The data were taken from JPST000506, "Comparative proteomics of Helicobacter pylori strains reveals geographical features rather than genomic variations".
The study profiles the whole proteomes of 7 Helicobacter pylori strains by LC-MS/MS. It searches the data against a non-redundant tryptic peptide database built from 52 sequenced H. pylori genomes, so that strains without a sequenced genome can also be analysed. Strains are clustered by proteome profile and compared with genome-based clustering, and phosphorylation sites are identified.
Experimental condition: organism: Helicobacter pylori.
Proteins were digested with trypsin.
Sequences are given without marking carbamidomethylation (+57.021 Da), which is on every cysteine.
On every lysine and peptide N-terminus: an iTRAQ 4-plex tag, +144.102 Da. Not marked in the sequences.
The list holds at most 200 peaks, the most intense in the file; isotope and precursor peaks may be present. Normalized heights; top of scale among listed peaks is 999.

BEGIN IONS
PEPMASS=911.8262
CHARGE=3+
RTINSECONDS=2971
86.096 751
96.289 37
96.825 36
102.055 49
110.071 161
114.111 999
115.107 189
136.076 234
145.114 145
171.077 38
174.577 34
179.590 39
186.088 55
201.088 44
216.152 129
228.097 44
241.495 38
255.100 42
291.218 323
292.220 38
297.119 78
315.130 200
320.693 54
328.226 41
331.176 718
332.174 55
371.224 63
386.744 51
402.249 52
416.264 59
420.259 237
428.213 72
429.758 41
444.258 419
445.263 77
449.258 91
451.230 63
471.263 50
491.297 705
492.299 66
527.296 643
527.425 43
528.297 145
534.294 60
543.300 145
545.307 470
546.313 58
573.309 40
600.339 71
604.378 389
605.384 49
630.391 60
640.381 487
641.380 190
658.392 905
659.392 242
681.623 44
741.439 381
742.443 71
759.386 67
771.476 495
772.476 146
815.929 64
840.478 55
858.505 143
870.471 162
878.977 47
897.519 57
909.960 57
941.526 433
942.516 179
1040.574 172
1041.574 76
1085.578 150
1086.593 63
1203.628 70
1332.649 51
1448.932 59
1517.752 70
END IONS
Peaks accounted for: 86.096 imm(L/I), 102.055 imm(E), 110.071 imm(H), 114.111 tag reporter, 115.107 tag reporter, 136.076 imm(Y), 186.088 int. GGA, 201.088 int. AE, 291.218 y1, 292.220 y1+i, 315.130 int. GGAE, 328.226 int. ITL, 331.176 b2, 371.224 y5^2, 402.249 y2-H2O, 416.264 a3, 420.259 y2, 444.258 b3, 445.263 b3+i, 451.230 int. AEHL, 471.263 y7^2, 491.297 y3, 492.299 y3+i, 527.296 b4-H2O, 528.297 b4-H2O+i, 545.307 b4, 546.313 b4+i, 604.378 y4, 605.384 y4+i, 630.391 a5, 640.381 b5-H2O, 641.380 b5-H2O+i, 658.392 b5, 659.392 b5+i, 741.439 y5, 742.443 y5+i, 759.386 y13^2, 771.476 b6, 772.476 b6+i, 815.929 y14^2, 858.505 b7, 870.471 y6, 897.519 b8-H2O, 909.960 y16^2, 941.526 y7, 1040.574 y8, 1041.574 y8+i, 1085.578 b10-H2O, 1203.628 y9, 1517.752 y13
Call: ADITLISGSTLGGAEYVAEHLAEK [confident]
Mods: only the fixed ones
Calculated monoisotopic mass: 2732.4476 Da
Matched intensity: 86%
Bond coverage: 18 of 23
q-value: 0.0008
Observed mass: 2732.457 Da
Order not shown by the fragments: A1-D2, S9-T10, G12-E15